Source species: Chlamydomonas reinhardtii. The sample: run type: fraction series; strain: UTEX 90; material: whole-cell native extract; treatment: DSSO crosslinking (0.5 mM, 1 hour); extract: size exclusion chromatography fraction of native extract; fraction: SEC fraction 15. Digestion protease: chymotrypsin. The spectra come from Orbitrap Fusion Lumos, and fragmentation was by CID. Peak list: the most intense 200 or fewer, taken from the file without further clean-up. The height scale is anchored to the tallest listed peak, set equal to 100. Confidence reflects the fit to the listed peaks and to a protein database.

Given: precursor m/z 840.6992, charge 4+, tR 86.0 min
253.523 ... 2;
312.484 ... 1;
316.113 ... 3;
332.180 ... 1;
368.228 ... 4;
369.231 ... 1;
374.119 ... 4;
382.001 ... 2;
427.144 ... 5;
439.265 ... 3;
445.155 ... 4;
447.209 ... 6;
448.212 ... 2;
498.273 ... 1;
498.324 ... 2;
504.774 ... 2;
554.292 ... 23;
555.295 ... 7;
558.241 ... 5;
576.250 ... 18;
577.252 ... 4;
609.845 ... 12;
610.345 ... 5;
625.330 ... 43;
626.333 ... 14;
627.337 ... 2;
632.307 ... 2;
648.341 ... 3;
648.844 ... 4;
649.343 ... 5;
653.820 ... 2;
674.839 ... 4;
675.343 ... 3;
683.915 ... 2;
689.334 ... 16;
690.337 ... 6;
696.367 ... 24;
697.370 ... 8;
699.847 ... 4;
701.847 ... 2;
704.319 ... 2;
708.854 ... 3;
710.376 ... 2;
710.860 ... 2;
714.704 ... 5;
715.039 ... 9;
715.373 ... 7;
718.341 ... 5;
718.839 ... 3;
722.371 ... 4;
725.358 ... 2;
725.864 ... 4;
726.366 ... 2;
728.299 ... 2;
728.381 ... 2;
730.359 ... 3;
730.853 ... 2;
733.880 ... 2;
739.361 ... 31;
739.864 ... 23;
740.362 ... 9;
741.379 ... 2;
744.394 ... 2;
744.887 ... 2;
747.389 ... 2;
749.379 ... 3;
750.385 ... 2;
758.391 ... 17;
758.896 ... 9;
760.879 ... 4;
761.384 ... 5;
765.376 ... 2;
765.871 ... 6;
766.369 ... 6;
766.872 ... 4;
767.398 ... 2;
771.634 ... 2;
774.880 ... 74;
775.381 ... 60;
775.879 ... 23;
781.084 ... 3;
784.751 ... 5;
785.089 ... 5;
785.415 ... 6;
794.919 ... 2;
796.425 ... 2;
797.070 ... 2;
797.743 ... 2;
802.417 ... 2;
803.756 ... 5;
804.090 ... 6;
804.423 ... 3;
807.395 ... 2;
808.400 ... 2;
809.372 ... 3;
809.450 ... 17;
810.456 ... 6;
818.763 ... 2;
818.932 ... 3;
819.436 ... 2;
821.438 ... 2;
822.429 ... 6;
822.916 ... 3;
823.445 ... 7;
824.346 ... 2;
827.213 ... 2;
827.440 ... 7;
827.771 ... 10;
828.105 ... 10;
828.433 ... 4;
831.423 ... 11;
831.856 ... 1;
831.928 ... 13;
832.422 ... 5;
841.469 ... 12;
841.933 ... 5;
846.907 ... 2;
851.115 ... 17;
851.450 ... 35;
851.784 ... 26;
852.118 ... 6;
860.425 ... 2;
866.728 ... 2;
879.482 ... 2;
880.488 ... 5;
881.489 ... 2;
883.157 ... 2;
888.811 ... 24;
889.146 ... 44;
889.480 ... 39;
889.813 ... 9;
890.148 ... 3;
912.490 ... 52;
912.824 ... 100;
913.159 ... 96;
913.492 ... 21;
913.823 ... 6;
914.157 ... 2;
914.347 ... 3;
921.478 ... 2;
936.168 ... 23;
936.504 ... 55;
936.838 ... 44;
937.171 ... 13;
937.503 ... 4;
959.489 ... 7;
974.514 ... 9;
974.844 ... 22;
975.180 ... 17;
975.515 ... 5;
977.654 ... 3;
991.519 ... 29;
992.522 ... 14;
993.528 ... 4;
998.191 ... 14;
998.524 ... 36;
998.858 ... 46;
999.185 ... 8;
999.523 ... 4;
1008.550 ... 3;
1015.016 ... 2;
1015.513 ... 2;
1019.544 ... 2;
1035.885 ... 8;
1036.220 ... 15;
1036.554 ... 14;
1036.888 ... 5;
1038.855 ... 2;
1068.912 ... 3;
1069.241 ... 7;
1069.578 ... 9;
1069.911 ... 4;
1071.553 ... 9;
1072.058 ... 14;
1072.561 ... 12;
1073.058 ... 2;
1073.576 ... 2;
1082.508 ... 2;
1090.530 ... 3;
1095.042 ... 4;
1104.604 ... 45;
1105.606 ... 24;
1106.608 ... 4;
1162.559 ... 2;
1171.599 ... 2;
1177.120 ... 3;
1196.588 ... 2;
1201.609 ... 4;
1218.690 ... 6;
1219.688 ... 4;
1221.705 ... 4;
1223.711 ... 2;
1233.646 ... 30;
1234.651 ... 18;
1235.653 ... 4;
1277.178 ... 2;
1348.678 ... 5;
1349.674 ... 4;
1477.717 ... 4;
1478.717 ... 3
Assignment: TSENKDKEIERIQTVEGALPIGAAIAADAIVH
Match confidence: highly likely, 90%
Competing matches: none
Modified residues: none | Molecular formula: C145H243N41O50 | Precursor mass error: -1.7 ppm | Measured neutral mass: 3358.768 Da | Termini: one end was not made by the enzyme
Peak assignments: y3 368.228; y3 iso1 369.231; y4 439.265; y11²⁺ 504.774; y5 554.292; y5 iso1 555.295; y13²⁺ 609.845; y13²⁺ iso1 610.345; y6 625.330; y6 iso1 626.333; y6 iso2 627.337; y7 696.367; y7 iso1 697.370; b19³⁺ 714.704; b19³⁺ iso1 715.039; b19³⁺ iso2 715.373; b12²⁺ 722.371; b21³⁺ 784.751; b21³⁺ iso1 785.089; b22³⁺ 803.756; b22³⁺ iso1 804.090; b22³⁺ iso2 804.423; y8 809.450; y8 iso1 810.456; b23³⁺ 827.440; b23³⁺ iso1 827.771; b23³⁺ iso2 828.105; b23³⁺ iso3 828.433; b24³⁺ 851.115; b24³⁺ iso1 851.450; b24³⁺ iso2 851.784; b24³⁺ iso3 852.118; y9 880.488; y9 iso1 881.489; b25³⁺ 888.811; b25³⁺ iso1 889.146; b25³⁺ iso2 889.480; b25³⁺ iso3 889.813; b26³⁺ 912.490; b26³⁺ iso1 912.824; b26³⁺ iso2 913.159; b26³⁺ iso3 913.492; b27³⁺ 936.168; b27³⁺ iso1 936.504; b27³⁺ iso2 936.838; b27³⁺ iso3 937.171; b28³⁺ 974.514; b28³⁺ iso1 974.844; b28³⁺ iso2 975.180; b28³⁺ iso3 975.515; b29³⁺ 998.191; b29³⁺ iso1 998.524; b29³⁺ iso2 998.858; b29³⁺ iso3 999.185; y11 1008.550; b18²⁺ 1015.016; b18²⁺ iso1 1015.513; b30³⁺ 1035.885; b30³⁺ iso1 1036.220; b30³⁺ iso2 1036.554; b30³⁺ iso3 1036.888; b31³⁺ 1068.912; b31³⁺ iso1 1069.241; b31³⁺ iso2 1069.578; b31³⁺ iso3 1069.911; b19²⁺ 1071.553; b19²⁺ iso1 1072.058; b19²⁺ iso2 1072.561; b19²⁺ iso3 1073.058; y13 1218.690; y13 iso1 1219.688